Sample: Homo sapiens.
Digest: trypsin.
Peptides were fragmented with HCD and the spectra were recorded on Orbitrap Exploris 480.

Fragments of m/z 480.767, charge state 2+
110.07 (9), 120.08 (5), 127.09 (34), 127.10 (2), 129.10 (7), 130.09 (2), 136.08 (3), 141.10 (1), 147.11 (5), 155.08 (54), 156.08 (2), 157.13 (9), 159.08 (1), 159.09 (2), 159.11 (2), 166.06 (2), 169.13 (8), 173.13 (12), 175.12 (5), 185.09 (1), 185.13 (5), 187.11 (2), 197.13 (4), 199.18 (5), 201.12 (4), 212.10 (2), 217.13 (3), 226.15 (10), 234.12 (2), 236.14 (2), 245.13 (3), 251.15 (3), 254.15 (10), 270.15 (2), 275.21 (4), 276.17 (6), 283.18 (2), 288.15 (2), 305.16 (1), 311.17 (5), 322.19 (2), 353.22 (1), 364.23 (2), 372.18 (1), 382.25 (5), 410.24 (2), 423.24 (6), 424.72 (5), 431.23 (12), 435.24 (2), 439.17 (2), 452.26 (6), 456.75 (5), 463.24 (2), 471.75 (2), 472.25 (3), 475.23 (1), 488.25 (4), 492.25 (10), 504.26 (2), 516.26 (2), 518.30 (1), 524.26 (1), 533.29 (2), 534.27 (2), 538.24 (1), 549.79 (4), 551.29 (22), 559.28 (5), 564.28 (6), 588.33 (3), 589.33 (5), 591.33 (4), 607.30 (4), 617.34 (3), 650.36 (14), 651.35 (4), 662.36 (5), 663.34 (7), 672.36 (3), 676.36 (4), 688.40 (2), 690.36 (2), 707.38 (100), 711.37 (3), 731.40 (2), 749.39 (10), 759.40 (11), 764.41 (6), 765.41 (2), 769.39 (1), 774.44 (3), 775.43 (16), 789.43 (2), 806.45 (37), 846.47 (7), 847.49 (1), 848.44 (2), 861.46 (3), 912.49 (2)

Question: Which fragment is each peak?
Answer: 175.12 -> y(1) | 322.19 -> y(2) | 423.24 -> y(3) | 551.29 -> y(4) | 650.36 -> y(5) | 707.38 -> y(6) | 806.45 -> y(7) | 452.26 -> y(8)(2+) | 155.08 -> b(2) | 254.15 -> b(3) | 311.17 -> b(4) | 410.24 -> b(5) | 305.16 -> y(2)-NH3 | 533.29 -> y(4)-H2O | 534.27 -> y(4)-NH3 | 690.36 -> y(6)-NH3 | 789.43 -> y(7)-NH3 | 236.14 -> b(3)-H2O | 769.39 -> b(8)-NH3 | 127.09 -> a(2) | 226.15 -> a(3) | 283.18 -> a(4) | 382.25 -> a(5) | 472.25 -> precursor-NH3(2+) | 169.13 -> int(PV-CO) | 197.13 -> int(PV) | 353.22 -> int(PVGV) | 120.08 -> immonium F

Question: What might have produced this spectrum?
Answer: {"GPVGVQTFR": 0.99}
Likely interfering peptide: ILDWHVANTDKK/3 at m/z 480.59, with 147.11 -> y(1) | 275.21 -> y(2) | 676.36 -> y(6) | 764.41 -> b(6) | 775.43 -> y(7) | 912.49 -> y(8)